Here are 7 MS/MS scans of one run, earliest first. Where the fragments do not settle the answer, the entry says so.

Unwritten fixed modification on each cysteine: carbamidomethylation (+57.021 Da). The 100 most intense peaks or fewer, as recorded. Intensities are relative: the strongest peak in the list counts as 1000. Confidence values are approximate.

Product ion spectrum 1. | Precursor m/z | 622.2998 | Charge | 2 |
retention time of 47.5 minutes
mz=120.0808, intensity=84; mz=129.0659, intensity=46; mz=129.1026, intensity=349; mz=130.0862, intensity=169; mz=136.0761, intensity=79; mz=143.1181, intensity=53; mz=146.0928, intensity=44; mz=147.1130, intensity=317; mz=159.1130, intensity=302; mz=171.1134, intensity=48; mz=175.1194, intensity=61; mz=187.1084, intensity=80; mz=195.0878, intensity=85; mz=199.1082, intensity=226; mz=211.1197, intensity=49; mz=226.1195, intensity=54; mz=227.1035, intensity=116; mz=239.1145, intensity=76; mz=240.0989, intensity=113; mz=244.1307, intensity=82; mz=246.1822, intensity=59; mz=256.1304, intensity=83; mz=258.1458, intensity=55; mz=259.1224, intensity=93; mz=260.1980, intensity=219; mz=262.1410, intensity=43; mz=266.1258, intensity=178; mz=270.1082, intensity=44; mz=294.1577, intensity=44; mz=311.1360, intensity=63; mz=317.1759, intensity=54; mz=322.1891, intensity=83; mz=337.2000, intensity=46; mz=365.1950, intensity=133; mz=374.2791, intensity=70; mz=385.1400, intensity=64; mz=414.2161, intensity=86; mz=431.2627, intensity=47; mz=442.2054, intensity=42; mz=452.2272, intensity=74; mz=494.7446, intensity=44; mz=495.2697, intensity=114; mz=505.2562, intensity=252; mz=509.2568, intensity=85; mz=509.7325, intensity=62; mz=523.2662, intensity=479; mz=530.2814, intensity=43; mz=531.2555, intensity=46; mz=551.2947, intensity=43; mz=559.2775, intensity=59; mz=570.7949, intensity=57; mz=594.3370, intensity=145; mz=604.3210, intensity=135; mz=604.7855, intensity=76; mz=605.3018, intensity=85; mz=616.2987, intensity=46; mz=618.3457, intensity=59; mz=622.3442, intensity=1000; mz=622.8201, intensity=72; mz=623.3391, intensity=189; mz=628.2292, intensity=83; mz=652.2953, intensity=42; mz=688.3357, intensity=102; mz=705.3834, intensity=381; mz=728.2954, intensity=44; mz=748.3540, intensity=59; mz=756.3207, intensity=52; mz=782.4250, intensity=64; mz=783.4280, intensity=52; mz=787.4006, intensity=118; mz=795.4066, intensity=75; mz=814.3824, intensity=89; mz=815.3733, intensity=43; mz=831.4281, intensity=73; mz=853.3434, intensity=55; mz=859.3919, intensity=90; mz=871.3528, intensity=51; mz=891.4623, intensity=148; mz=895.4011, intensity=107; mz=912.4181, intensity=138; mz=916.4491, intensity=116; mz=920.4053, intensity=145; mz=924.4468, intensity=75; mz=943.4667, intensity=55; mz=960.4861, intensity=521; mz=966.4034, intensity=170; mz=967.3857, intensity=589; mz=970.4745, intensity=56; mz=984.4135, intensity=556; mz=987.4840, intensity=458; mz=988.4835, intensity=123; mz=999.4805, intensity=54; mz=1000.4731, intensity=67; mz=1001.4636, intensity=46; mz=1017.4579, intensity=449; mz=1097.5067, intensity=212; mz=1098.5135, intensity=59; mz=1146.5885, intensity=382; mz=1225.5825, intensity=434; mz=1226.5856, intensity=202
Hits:
- QQAEVYQDLK, carrying a sodium ion in place of a proton (+21.982 Da) at an undetermined site: probable, 90%
Annotated peaks:
  129.1026 y1-H2O
  130.0862 y1-NH3
  136.0761 imm. Y
  147.1130 y1
  239.1145 b2-H2O
  240.0989 b2-NH3
  260.1980 y2
  311.1360 b3-NH3
  688.3357 y5
  787.4006 y6
  916.4491 y7
  966.4034 b8-H2O
  967.3857 b8-NH3
  970.4745 y8-NH3
  984.4135 b8
  987.4840 y8
  988.4835 y8 isotope
  1097.5067 b9
  1098.5135 b9 isotope

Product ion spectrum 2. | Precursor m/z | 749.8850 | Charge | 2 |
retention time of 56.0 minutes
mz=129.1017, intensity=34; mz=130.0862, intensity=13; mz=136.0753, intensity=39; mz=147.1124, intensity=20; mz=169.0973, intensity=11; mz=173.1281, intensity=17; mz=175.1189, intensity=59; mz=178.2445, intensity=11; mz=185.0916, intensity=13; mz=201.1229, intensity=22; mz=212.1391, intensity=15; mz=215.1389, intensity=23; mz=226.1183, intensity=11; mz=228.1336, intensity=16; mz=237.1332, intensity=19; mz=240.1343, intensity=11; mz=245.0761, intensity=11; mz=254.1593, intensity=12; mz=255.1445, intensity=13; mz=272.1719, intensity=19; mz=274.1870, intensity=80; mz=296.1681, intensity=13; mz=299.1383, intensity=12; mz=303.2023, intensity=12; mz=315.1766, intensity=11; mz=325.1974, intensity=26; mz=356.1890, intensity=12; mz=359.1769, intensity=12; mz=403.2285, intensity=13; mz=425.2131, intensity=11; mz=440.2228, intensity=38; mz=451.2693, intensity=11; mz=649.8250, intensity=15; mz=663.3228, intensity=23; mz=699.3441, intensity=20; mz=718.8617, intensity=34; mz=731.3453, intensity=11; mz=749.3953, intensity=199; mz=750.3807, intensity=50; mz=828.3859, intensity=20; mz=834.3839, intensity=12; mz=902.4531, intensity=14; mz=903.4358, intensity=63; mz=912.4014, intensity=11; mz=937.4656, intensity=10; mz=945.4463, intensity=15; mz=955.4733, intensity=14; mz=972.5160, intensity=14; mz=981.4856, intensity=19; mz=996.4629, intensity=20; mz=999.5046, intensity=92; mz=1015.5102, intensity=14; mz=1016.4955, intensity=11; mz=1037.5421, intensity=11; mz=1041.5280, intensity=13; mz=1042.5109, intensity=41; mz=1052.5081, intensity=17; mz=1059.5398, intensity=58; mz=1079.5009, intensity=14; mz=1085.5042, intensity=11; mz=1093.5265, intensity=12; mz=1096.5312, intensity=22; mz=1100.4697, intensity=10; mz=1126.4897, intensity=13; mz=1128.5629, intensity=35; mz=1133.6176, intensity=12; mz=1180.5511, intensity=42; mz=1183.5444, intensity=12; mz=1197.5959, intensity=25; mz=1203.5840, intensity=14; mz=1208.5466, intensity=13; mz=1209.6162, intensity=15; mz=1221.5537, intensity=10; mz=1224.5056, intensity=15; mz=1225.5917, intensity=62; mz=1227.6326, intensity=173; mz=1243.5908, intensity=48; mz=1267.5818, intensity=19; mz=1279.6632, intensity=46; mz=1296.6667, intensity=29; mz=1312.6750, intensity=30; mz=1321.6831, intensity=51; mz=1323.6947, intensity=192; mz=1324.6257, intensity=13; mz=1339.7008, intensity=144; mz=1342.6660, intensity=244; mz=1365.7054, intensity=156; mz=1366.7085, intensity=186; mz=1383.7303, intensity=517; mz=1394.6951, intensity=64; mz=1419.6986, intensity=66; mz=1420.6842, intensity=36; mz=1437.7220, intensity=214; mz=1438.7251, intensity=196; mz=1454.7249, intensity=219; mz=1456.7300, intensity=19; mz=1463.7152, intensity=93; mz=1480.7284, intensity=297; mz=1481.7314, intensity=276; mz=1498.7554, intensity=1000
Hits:
- DAPRPPPITEEVR and a sodium ion in place of a proton (+21.982 Da), position not fixed by the fragments: probable, 90%
Annotated peaks:
  175.1189 y1
  274.1870 y2
  325.1974 internal APR
  403.2285 y3
  440.2228 b4
  945.4463 y8-NH3
  1041.5280 y9-H2O
  1042.5109 y9-NH3
  1059.5398 y9
  1079.5009 b10-NH3
  1096.5312 b10
  1208.5466 b11-NH3
  1225.5917 b11
  1312.6750 y11
  1324.6257 b12
  1365.7054 y12-H2O
  1366.7085 y12-NH3
  1383.7303 y12
  1498.7554 precursor

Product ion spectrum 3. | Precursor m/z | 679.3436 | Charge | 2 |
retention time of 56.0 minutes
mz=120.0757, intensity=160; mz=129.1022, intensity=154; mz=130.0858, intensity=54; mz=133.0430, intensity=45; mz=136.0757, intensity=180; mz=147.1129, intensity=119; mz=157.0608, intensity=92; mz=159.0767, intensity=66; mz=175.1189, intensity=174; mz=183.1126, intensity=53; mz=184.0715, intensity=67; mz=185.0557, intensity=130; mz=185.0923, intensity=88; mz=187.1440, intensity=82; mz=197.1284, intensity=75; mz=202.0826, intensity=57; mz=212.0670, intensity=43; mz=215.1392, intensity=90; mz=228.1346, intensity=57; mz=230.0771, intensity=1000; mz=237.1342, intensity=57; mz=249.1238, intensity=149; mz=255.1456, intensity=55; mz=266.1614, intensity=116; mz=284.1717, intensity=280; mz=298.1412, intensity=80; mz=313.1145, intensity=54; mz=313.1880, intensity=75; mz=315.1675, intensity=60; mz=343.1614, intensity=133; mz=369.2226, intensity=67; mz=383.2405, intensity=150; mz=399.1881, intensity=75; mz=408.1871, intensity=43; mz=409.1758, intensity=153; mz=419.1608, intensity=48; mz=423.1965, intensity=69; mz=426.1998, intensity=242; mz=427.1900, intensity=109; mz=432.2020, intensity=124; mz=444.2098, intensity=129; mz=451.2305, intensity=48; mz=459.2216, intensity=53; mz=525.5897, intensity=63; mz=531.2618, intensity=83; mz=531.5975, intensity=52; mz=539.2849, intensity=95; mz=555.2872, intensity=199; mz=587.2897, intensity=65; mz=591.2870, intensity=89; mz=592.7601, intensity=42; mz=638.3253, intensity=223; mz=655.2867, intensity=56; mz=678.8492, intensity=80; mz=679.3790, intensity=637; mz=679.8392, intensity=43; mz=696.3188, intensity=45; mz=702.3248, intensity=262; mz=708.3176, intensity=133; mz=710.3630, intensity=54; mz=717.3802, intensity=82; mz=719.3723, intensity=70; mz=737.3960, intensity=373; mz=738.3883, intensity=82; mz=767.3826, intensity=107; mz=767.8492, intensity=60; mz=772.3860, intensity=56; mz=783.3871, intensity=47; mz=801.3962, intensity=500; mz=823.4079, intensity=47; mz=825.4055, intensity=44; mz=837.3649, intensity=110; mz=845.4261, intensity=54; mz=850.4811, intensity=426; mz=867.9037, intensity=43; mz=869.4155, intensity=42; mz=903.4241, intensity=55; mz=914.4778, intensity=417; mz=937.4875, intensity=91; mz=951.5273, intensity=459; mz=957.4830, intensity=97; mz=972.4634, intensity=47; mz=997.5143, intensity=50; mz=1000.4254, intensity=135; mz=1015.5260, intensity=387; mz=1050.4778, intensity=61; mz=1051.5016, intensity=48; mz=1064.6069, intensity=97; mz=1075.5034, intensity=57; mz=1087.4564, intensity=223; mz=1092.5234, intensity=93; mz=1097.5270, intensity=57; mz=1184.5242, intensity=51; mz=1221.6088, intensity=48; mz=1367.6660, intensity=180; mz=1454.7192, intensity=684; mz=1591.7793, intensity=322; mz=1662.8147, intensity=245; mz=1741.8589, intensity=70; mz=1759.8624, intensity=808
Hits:
- NN[Deamidated]LTIVM[Oxidation]GDVHK: favoured, 65%
- N[Deamidated]NLTIVM[Oxidation]GDVHK: outside chance, 35%
Annotated peaks (first sequence):
  129.1022 y1-H2O
  130.0858 y1-NH3
  147.1129 y1
  202.0826 a2
  212.0670 b2-H2O
  230.0771 b2
  266.1614 y2-H2O
  284.1717 y2
  315.1675 a3
  343.1614 b3
  383.2405 y3
  419.1608 internal VM[Oxidation]GD
  426.1998 b4-H2O
  444.2098 b4
  539.2849 b5-H2O
  555.2872 y5
  638.3253 y6-CH4SO
  702.3248 y6
  737.3960 y7-CH4SO
  783.3871 y7-H2O
  801.3962 y7
  850.4811 y8-CH4SO
  914.4778 y8
  951.5273 y9-CH4SO
  997.5143 y9-H2O
  1015.5260 y9
  1064.6069 y10-CH4SO

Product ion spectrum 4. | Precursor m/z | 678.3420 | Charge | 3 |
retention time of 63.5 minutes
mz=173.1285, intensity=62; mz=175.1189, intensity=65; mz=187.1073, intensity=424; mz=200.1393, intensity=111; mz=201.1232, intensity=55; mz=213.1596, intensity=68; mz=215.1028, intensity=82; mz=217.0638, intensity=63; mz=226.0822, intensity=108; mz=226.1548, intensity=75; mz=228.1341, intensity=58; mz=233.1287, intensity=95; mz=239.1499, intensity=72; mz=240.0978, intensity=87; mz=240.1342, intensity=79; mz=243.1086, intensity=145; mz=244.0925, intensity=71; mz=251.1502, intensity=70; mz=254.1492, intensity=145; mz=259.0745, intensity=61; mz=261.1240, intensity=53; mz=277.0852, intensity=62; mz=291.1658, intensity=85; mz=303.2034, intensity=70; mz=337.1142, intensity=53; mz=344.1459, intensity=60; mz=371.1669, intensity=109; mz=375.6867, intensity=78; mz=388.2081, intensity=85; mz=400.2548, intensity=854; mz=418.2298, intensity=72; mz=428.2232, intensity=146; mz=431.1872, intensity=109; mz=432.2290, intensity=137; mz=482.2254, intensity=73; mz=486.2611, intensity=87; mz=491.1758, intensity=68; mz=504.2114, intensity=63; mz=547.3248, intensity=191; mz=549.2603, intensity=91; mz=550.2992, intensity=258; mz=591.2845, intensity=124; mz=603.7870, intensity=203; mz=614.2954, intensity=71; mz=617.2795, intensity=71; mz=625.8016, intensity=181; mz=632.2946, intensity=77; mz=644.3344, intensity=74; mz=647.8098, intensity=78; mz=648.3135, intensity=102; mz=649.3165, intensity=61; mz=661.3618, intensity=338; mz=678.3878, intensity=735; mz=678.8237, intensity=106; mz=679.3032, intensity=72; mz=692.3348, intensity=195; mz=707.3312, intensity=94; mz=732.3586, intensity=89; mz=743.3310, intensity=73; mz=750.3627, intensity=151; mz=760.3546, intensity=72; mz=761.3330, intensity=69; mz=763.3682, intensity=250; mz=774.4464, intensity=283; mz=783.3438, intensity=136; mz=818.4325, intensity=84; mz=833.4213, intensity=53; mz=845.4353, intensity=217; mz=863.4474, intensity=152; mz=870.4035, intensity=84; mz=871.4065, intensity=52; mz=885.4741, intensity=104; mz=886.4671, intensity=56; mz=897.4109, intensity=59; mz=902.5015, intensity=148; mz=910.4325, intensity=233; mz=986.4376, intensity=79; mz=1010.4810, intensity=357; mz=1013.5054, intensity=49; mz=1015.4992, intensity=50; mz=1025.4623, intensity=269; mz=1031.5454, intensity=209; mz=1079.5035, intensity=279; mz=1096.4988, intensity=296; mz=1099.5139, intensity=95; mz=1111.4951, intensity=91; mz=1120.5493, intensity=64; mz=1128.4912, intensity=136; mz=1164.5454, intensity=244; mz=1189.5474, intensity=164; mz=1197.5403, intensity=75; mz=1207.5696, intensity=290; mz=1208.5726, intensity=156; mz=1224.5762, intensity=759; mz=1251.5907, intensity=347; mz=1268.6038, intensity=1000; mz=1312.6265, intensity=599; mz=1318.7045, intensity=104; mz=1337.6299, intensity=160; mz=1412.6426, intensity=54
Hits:
- NQQKPYN[Deamidated]QEQLNFPGVK: favoured, 65%
- NQQKPYNQ[Deamidated]EQLNFPGVK: outside chance, 15%
Annotated peaks (first sequence):
  226.0822 b2-NH3
  243.1086 b2
  303.2034 y3
  371.1669 b3
  400.2548 y4
  547.3248 y5
  644.3344 y6-NH3
  661.3618 y6
  774.4464 y7
  885.4741 y8-NH3
  902.5015 y8
  1031.5454 y9

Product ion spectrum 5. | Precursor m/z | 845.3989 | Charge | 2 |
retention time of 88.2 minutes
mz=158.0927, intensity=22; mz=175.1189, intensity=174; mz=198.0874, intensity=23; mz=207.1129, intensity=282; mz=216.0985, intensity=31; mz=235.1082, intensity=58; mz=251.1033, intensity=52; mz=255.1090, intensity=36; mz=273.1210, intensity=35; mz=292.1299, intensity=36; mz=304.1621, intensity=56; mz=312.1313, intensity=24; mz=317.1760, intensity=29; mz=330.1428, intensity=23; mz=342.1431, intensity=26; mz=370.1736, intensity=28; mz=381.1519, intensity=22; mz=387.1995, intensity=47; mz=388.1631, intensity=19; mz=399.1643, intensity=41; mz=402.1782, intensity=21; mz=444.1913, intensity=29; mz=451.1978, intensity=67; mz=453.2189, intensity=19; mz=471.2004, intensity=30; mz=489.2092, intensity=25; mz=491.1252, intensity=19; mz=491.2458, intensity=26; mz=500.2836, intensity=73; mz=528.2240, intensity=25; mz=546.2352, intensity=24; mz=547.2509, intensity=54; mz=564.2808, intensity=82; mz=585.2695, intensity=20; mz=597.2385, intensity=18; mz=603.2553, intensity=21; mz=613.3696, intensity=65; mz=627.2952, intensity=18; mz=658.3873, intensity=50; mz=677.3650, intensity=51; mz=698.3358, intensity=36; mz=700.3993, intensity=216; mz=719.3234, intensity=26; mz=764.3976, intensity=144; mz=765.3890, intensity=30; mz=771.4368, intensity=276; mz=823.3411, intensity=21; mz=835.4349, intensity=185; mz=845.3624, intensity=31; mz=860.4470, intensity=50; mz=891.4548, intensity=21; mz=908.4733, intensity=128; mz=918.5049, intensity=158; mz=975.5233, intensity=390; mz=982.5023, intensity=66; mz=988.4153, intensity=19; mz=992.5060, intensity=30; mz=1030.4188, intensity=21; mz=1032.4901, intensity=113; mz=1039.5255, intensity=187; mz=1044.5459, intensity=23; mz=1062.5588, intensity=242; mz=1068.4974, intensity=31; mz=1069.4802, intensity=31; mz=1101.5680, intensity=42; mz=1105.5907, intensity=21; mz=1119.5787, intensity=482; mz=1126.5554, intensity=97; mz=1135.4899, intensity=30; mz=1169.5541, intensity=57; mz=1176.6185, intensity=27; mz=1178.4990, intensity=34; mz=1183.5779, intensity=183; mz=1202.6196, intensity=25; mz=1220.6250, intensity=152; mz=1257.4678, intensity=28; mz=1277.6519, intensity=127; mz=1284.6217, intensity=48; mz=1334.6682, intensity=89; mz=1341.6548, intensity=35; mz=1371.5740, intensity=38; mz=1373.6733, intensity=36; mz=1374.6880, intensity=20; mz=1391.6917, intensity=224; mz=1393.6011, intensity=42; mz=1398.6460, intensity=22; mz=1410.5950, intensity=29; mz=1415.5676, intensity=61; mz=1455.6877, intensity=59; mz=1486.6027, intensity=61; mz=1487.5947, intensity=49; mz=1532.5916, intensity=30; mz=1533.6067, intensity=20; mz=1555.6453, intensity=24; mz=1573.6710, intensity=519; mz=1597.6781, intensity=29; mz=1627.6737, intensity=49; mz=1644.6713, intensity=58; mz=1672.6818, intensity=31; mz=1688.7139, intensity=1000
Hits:
- SFGGGTGSGFASLLM[Oxidation]ER: secure, 99%
Annotated peaks:
  158.0927 y1-NH3
  175.1189 y1
  198.0874 internal GGT-H2O
  207.1129 a2
  216.0985 internal GGT
  235.1082 b2
  273.1210 internal GGGT
  292.1299 b3
  304.1621 y2
  387.1995 y3-CH4SO
  388.1631 b5-H2O
  451.1978 y3
  489.2092 b6-H2O
  500.2836 y4-CH4SO
  546.2352 b7-H2O
  547.2509 y4-NH3
  564.2808 y4
  613.3696 y5-CH4SO
  677.3650 y5
  700.3993 y6-CH4SO
  764.3976 y6
  771.4368 y7-CH4SO
  835.4349 y7
  918.5049 y8-CH4SO
  975.5233 y9-CH4SO
  982.5023 y8
  1039.5255 y9
  1062.5588 y10-CH4SO
  1119.5787 y11-CH4SO
  1126.5554 y10
  1183.5779 y11
  1220.6250 y12-CH4SO
  1277.6519 y13-CH4SO
  1284.6217 y12
  1334.6682 y14-CH4SO
  1341.6548 y13
  1391.6917 y15-CH4SO
  1455.6877 y15

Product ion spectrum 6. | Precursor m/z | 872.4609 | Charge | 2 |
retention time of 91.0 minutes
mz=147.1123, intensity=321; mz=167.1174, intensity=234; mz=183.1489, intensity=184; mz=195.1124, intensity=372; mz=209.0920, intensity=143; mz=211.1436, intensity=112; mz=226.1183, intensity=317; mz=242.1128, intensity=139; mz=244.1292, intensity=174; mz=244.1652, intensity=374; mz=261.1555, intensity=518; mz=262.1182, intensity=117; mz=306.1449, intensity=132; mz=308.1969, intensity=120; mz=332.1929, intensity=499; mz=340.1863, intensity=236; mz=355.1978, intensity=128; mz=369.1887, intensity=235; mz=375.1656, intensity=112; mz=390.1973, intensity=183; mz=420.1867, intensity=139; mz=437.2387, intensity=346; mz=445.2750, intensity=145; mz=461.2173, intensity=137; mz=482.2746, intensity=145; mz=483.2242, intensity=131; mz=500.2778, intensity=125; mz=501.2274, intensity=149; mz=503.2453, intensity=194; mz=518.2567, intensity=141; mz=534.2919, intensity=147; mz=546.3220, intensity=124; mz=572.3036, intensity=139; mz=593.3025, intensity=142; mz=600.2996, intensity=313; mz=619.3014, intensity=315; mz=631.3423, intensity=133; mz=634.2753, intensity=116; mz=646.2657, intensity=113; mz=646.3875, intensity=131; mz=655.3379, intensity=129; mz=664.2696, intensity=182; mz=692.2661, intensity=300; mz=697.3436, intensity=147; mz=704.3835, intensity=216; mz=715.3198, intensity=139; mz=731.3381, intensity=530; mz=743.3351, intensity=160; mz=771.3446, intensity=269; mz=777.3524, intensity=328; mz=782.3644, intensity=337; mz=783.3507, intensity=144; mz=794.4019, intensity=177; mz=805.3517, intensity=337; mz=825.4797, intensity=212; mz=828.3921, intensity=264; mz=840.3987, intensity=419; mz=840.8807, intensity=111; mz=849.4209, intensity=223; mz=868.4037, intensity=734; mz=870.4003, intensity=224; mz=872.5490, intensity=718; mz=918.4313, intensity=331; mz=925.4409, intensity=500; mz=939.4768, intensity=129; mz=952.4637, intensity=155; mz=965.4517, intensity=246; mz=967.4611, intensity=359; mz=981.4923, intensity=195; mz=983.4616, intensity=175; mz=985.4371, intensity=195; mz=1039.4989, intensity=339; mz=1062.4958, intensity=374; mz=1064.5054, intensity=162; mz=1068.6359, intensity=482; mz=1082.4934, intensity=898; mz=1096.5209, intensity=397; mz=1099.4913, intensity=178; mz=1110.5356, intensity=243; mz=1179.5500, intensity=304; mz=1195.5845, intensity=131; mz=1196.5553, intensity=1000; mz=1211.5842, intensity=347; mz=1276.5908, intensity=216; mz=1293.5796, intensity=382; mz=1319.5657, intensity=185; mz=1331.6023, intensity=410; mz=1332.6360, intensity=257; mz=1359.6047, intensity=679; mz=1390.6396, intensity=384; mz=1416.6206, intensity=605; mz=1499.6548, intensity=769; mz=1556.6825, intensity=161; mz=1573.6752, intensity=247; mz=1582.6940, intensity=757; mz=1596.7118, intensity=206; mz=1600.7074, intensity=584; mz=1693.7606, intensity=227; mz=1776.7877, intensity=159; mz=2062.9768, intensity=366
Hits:
- EYDFHLLPSGIINPK with an M+1 precursor: outside chance, 25%
Annotated peaks:
  147.1123 y1
  244.1652 y2
  664.2696 a5
  692.2661 b5
  777.3524 a6
  805.3517 b6
  825.4797 y8
  918.4313 b7

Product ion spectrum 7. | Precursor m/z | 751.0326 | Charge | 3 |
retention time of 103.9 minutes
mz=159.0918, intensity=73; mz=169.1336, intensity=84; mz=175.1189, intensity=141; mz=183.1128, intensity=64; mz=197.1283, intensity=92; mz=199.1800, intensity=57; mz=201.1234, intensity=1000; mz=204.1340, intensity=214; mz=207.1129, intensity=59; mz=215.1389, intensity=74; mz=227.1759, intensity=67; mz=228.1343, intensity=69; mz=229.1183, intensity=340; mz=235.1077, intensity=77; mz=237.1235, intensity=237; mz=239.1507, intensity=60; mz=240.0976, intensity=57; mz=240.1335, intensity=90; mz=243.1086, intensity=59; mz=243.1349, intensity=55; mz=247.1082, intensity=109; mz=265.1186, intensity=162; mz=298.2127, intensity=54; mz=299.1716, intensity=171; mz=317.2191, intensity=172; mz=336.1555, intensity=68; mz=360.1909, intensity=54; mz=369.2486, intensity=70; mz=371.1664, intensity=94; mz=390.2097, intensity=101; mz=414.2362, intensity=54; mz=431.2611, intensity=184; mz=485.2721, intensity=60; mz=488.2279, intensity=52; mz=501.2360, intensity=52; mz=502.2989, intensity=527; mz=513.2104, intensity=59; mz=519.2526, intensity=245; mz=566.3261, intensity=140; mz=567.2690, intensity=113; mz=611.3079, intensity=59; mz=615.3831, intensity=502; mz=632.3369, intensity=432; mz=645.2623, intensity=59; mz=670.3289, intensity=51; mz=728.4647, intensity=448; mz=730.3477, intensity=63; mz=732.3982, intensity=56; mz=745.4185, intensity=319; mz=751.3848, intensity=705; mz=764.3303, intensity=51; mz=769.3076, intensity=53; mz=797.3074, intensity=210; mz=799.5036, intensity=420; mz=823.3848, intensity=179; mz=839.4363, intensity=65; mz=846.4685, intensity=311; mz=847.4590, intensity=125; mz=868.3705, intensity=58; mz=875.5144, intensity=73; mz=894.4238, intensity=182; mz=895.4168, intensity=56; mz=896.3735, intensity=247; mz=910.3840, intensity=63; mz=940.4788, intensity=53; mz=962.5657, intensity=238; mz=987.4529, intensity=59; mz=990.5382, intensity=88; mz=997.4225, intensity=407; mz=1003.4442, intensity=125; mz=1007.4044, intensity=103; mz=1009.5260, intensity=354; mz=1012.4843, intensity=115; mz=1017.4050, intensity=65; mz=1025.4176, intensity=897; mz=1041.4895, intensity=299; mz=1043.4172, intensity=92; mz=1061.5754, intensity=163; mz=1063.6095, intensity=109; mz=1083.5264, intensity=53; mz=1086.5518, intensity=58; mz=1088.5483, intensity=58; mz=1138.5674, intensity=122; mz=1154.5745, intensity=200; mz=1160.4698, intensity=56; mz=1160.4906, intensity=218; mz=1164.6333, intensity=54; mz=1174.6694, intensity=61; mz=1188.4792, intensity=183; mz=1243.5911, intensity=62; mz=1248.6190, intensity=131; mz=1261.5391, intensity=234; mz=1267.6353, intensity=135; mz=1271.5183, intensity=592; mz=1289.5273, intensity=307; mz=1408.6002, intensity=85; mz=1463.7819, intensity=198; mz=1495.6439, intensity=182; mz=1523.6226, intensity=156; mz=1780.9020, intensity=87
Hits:
- DLGGQSTTNEYTYAIIANLGK + a sodium ion in place of a proton (+21.982 Da) (site open): probable, 90%
Annotated peaks:
  199.1800 internal II-CO
  201.1234 a2
  204.1340 y2
  207.1129 internal YA-CO
  227.1759 internal II
  228.1343 internal NL
  229.1183 b2
  235.1077 internal YA
  237.1235 internal YT-CO
  243.1086 internal GGQ
  247.1082 internal YT-H2O
  265.1186 internal YT
  298.2127 internal AII
  299.1716 internal IAN
  317.2191 y3
  336.1555 internal TYA
  369.2486 internal AIIA
  414.2362 y4-NH3
  431.2611 y4
  485.2721 y5-NH3
  502.2989 y5
  615.3831 y6
  728.4647 y7
  799.5036 y8
  962.5657 y9
  997.4225 a10
  1007.4044 b10-H2O
  1025.4176 b10
  1063.6095 y10
  1160.4906 a11
  1188.4792 b11
  1261.5391 a12
  1271.5183 b12-H2O
  1289.5273 b12
  1523.6226 b14

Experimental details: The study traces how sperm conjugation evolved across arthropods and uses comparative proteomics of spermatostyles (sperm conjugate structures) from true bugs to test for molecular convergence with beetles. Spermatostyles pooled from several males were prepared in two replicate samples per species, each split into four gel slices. Sample details: organism: Cuerna striata; material: spermatostyles (pooled from several males); extract: SDS-PAGE gel slice, in-gel tryptic digest; fraction: gel slice 3. Proteolysis was carried out with trypsin. What were the spectra measured on? Orbitrap Fusion Lumos.